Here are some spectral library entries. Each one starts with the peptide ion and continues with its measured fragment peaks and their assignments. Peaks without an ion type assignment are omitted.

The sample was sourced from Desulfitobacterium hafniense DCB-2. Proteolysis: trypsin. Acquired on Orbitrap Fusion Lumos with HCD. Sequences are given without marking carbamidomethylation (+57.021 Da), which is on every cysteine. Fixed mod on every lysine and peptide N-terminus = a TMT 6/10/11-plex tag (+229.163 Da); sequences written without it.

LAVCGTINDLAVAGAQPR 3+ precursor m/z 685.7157
101.071	19	imm(Q)
133.044	15	imm(C(cam))
158.093	12	y1-NH3
175.120	25	y1
228.135	13	internal VAG
230.171	78	cleaved tag
255.146	44	y2-NH3
272.173	23	y2
299.173	35	internal AVAG
343.162	20	internal IND
343.256	10	b1
414.294	57	b2
485.367	12	a3
513.363	83	b3
528.292	76	y5
599.329	100	y6
673.394	44	b4
698.397	70	y7
730.415	44	b5
769.434	82	y8
803.469	26	a6
813.453	62	b6-H2O
831.463	99	b6
882.515	29	y9
916.551	11	a7
944.550	32	b7
1058.593	12	b8
1111.588	26	y11
1173.618	57	b9
P(correct): 0.99

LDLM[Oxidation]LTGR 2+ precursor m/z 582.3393
112.088	1	imm(R-NH3)
158.093	6	y1-NH3
175.120	8	y1
215.115	4	y2-NH3
230.171	15	cleaved tag
232.142	5	y2
315.261	5	a1
316.163	6	y3-NH3
333.190	2	y3
343.256	5	b1
429.248	1	y4-NH3
430.289	6	a2
446.274	3	y4
458.284	22	b2
529.315	5	y5-CH4SO
543.374	5	a3
550.340	100	precursor-CH4SO²⁺
571.368	13	b3
573.333	1	precursor-H2O²⁺
642.396	19	y6-CH4SO
654.406	14	b4-CH4SO
706.395	1	y6
718.404	4	b4
757.423	7	y7-CH4SO
767.490	7	b5-CH4SO
831.487	1	b5
868.538	2	b6-CH4SO
925.560	1	b7-CH4SO
P(correct): 0.99

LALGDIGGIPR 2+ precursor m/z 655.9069
175.120	21	y1
230.171	100	cleaved tag
255.146	60	y2-NH3
272.173	23	y2
315.261	9	a1
343.256	37	b1
357.178	9	internal ALGD
414.295	24	b2
527.379	19	b3
584.397	8	b4
612.386	84	y6
699.428	58	b5
784.432	10	y8
897.519	11	y9
926.555	45	b8
968.556	50	y10
P(correct): 0.99

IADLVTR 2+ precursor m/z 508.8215
112.088	4	imm(R-NH3)
157.109	2	y1-H2O
158.094	23	y1-NH3
175.120	100	y1
230.172	69	cleaved tag
259.142	4	y2-NH3
276.169	2	y2
300.158	6	internal ADL
315.262	25	a1
343.257	38	b1
357.227	2	y3-H2O
358.211	10	y3-NH3
375.238	8	y3
414.294	2	b2
488.323	13	y4
499.818	8	precursor-H2O²⁺
529.323	19	b3
614.412	6	a4
642.407	71	b4
657.361	2	y6-NH3
674.388	34	y6
741.477	4	b5
814.530	6	a6
824.514	4	b6-H2O
842.531	3	b6
P(correct): 0.99

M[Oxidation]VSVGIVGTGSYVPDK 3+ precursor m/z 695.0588
136.076	22	imm(Y)
141.066	2	internal GT-H2O
157.098	2	internal VG
159.077	5	internal GT
223.109	3	internal SY-CO
230.171	16	cleaved tag
240.135	3	internal VGT-H2O
251.104	2	internal SY
258.146	2	internal VGT
294.683	11	y3²⁺
303.131	1	internal GTGS
358.267	1	y1-H2O
376.278	44	y1
377.208	5	b1
412.278	2	b2-CH4SO
416.746	4	y5-H2O²⁺
448.282	1	a2
474.279	1	y2-NH3
476.277	5	b2
491.306	14	y2
499.311	5	b3-CH4SO
563.309	6	b3
588.359	100	y3
598.380	4	b4-CH4SO
634.384	1	a4
644.368	2	b4-H2O
655.401	17	b5-CH4SO
662.378	9	b4
687.428	14	y4
691.402	2	a5
719.400	45	b5
768.486	16	b6-CH4SO
804.490	6	a6
832.484	46	b6
850.492	3	y5
867.555	10	b7-CH4SO
924.576	4	b8-CH4SO
931.553	16	b7
937.525	2	y6
988.574	5	b8
994.545	3	y7
1025.625	1	b9-CH4SO
1082.646	1	b10-CH4SO
1089.621	1	b9
1169.679	2	b11-CH4SO
1215.666	5	b11-H2O
1233.675	2	b11
P(correct): 0.99